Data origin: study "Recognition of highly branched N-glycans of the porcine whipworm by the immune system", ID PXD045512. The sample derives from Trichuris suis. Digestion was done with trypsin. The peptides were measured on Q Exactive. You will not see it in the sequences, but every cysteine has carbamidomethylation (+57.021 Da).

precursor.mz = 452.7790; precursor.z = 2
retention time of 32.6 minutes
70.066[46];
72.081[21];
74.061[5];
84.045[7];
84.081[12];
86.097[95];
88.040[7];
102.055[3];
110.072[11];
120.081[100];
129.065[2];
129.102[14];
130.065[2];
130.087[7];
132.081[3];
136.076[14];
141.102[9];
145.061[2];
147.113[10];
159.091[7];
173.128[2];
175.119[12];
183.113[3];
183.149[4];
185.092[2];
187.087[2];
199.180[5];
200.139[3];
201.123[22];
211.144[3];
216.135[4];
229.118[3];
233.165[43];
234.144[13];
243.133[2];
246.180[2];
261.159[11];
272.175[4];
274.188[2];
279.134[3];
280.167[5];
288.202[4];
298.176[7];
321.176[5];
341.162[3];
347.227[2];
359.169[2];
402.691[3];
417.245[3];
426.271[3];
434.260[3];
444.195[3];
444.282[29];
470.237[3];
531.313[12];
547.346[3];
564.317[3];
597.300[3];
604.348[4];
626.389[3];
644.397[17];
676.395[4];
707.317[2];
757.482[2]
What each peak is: 70.066 [imm P], 84.081 [imm K-17], 86.097 [imm L/I], 120.081 [imm F], 129.102 [y1-18], 130.087 [y1-17], 147.113 [y1], 173.128 [internal-LS-28], 183.113 [internal-LS-18], 183.149 [internal-PL-28], 185.092 [internal-SP], 201.123 [internal-LS], 211.144 [internal-PL], 216.135 [y2-18], 233.165 [a2], 234.144 [y2], 261.159 [b2], 280.167 [internal-LSP-18], 298.176 [internal-LSP], 347.227 [y3], 426.271 [y4-18], 444.282 [y4], 531.313 [y5], 626.389 [y6-18], 644.397 [y6], 757.482 [y7]
ID: FLLSPLSK, near certain
Mods: none
Elemental formula: C44H73N9O11
Mass error: +0.5 ppm
Source protein: EGF-like domain-containing protein (M513_07076, A0A085N8N7)
Species: Trichuris suis
Residues whose order the peaks leave open: none